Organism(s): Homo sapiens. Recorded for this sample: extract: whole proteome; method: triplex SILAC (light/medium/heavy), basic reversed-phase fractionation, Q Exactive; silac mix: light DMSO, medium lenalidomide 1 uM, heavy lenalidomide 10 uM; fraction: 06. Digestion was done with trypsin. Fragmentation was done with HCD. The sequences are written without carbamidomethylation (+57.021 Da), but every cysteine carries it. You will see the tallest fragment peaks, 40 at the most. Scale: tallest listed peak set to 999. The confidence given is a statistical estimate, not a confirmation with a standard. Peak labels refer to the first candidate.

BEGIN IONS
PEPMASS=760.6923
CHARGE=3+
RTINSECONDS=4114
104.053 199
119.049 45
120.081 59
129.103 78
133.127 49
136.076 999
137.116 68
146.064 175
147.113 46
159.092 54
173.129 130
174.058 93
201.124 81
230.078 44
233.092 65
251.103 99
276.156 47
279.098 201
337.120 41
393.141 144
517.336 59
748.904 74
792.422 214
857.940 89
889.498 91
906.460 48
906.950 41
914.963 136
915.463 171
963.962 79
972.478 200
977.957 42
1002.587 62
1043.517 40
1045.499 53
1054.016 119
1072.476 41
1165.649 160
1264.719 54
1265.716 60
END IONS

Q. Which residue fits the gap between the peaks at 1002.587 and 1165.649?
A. A residue mass of 163.063, that of tyrosine (Y), matches the observed gap of 163.062.

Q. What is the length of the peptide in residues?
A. Peptide length = 18 residues.

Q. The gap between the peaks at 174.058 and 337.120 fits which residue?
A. Subtraction gives 163.062, which matches the residue mass of tyrosine (Y) (163.063).

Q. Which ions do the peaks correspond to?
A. 147.113 is y1+, 276.156 is y2+, 517.336 is y4+, 889.498 is y7+, 1002.587 is y8+, 1165.649 is y9+, 1264.719 is y10+, 748.904 is y12++, 792.422 is y13++, 857.940 is y14++, 914.963 is y15++, 972.478 is y16++, 1054.016 is y17++, 174.058 is b1+, 337.120 is b2+, 129.103 is y1-H2O+, 906.460 is y15-NH3++, 963.962 is y16-NH3++, 1045.499 is y17-NH3++, 146.064 is a1+, 230.078 is internal DN, 251.103 is internal YD-CO, 279.098 is internal YD, 393.141 is internal YDN, 104.053 is Imm-M, 136.076 is Imm-Y, 915.463 is y15++ 13C, 1265.716 is y10+ 13C

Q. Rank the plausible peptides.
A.
1) [Acetyl]-MYDNMSTMVYIKEDKLEK	99%

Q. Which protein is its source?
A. Kinesin light chain 1 (KLC1, Q07866), residues 1 to 18.

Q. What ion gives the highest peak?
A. The peak at m/z 136.076 is the ion Imm-Y, which here means the immonium ion of tyrosine.

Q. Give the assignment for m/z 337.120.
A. The annotation at m/z 337.120 is b2+, which stands for the first 2 residues (MY), charge 1+.

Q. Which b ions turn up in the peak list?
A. b1 and b2.